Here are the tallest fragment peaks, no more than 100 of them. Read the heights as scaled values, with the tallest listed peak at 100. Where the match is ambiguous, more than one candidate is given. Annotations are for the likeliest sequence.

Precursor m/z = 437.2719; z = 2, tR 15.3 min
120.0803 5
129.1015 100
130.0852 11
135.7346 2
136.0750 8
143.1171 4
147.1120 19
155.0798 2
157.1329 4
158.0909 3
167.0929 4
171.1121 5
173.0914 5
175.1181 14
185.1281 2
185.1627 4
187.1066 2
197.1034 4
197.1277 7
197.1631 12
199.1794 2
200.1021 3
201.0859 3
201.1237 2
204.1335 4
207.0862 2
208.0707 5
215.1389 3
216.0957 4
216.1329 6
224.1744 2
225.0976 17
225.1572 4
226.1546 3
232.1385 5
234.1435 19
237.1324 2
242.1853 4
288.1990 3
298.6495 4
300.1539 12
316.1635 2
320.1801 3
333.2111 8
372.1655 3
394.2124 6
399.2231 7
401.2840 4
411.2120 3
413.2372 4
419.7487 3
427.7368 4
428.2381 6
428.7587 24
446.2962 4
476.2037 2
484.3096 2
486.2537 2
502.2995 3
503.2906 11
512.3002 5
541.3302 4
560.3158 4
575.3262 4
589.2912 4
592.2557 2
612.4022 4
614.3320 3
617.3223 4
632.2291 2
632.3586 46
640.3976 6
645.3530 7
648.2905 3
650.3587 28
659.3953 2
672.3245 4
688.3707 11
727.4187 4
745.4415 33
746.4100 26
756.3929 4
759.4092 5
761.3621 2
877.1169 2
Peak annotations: y1 +K 147.11; y2 +S 234.14; y3 +V 333.21; y4 +L 446.30; y6 +GE 632.36; y7 +I 745.44; b2 +KI 242.19; b5 +GEL 541.33; b6 +V 640.40; y1-18 129.10; y1-17 130.09; y2-18 216.13; y4-17^2+ 215.14; b2-18 224.17; b2-17 225.16; a6 612.40; precursor-17^2+ 428.76; internal-IGE 300.15; internal-GELV 399.22; internal-IGEL 413.24
Peptide candidates:
1) KIGELVSK (confident, 99%)
Modified residues: none
Cleavages seen: 6 of 7
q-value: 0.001
Protein match: Autophagy-related protein 13 homolog (atg-13, P34379)
Location: 165-172
Species: Caenorhabditis elegans
Neutral mass: 872.529 Da
Residues the ladder does not order: G3-E4

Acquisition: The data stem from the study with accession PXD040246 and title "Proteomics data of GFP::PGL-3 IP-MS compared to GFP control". Sample: Caenorhabditis elegans. Conditions of this sample: material: embryos; treatment: heat stress (26 °C); extract: GFP-Trap immunoprecipitation. Digestion enzyme: trypsin. MS instrument: Orbitrap Exploris 480 | fragmentation: HCD.